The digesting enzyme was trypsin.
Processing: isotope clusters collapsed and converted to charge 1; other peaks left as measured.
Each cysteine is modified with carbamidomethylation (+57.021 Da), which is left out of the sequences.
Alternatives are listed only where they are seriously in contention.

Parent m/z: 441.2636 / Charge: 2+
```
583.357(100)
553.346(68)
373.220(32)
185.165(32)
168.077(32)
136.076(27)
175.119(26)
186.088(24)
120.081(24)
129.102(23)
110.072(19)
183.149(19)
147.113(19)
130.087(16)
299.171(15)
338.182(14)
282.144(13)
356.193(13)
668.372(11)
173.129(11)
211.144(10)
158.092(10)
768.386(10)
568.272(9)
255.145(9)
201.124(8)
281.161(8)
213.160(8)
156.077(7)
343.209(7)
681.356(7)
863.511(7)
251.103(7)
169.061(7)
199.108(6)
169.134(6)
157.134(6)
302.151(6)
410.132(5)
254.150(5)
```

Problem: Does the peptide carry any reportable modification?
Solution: No modification to report.

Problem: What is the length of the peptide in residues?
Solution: 8 amino acid residues.

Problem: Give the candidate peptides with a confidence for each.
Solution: QGIPLPTR
Match confidence: 95%

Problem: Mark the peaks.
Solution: y5 = 583.36, y3 = 373.22, b2-H2O = 168.08, y1 = 175.12, b2 = 186.09, int. IP-CO = 183.15, b3 = 299.17, b3-NH3 = 282.14, y3-NH3 = 356.19, int. IP = 211.14, a2 = 158.09, b3-H2O = 281.16, b2-NH3 = 169.06, int. PT = 199.11

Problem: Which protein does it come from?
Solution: Large ribosomal subunit protein uL11m (LOC118275877, A0A9R0EPX2, Spodoptera frugiperda), residues 66 to 73 (not unique: other genes encoding it, 1).